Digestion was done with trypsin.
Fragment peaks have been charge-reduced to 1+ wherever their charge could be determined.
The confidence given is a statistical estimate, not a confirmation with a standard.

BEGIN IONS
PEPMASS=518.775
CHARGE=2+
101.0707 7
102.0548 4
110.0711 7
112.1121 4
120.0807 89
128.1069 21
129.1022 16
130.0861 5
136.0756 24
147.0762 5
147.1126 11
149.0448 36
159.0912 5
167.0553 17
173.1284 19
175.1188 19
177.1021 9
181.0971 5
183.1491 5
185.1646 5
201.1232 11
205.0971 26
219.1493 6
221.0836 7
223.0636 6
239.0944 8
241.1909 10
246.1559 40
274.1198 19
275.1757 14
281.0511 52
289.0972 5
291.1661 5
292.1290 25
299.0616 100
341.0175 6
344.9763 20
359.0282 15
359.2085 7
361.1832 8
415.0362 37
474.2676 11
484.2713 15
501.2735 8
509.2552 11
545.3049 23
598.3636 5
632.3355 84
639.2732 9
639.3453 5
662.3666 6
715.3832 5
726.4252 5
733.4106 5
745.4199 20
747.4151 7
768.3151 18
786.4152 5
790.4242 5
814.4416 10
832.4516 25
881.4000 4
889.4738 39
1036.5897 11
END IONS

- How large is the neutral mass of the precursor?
  Applying (m/z − 1.00728) × 2 yields 1035.535 Da.

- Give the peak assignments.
  * 175.1188 = y(1) +R
* 246.1559 = y(2) +A
* 361.1832 = y(3) +D
* 474.2676 = y(4) +L
* 545.3049 = y(5) +A
* 632.3355 = y(6) +S
* 745.4199 = y(7) +L
* 832.4516 = y(8) +S
* 889.4738 = y(9) +G
* 205.0971 = b(2) +FG
* 292.1290 = b(3) +S
* 814.4416 = y(8)-H2O
* 274.1198 = b(3)-H2O
* 177.1021 = a(2)
* 173.1284 = int(SL-CO)
* 201.1232 = int(SL)
* 120.0807 = imm F

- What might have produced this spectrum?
  FGSLSALDAR 99%

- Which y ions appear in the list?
  y1, y2, y3, y4, y5, y6, y7, y8 and y9.